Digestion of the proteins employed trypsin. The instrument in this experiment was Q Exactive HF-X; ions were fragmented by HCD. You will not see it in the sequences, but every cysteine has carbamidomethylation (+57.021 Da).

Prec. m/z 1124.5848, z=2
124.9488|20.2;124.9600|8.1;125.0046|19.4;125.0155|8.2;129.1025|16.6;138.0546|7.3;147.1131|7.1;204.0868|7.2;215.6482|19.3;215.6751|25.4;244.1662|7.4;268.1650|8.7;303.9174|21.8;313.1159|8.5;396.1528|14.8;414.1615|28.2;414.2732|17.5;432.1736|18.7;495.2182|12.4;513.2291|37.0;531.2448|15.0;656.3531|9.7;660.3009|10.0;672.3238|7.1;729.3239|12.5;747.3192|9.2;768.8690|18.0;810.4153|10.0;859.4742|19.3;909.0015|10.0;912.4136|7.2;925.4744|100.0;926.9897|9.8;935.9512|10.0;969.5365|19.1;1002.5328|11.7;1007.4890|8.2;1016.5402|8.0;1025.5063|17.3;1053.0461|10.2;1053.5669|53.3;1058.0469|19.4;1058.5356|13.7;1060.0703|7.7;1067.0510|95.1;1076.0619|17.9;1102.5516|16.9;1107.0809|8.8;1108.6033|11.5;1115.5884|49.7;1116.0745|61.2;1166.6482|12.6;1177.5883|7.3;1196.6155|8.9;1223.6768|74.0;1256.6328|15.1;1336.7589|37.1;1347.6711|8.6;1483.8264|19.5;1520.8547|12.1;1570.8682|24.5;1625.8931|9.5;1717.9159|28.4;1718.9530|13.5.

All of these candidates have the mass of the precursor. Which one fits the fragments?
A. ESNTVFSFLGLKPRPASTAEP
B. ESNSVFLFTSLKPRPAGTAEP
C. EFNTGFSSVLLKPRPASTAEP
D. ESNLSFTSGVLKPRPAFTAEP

A; ESNTVFSFLGLKPRPASTAEP.

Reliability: 0.99
Ion assignments: {"313.1159": "b3-H2O", "414.1615": "b4-H2O", "432.1736": "b4", "513.2291": "b5-H2O", "531.2448": "b5", "660.3009": "b6-H2O", "672.3238": "y7", "747.3192": "b7-H2O", "810.4153": "y8-H2O", "859.4742": "y16++", "909.0015": "y17++", "912.4136": "b8", "925.4744": "y9", "1002.5328": "b19++", "1007.4890": "b9-H2O", "1016.5402": "y19++", "1025.5063": "b9", "1053.5669": "y10", "1058.0469": "b20-H2O++", "1058.5356": "b20-NH3++", "1060.0703": "y20++", "1067.0510": "b20++", "1115.5884": "prec-H2O++", "1116.0745": "prec-NH3++", "1166.6482": "y11", "1177.5883": "b11-H2O", "1223.6768": "y12", "1336.7589": "y13", "1483.8264": "y14", "1570.8682": "y15", "1717.9159": "y16"}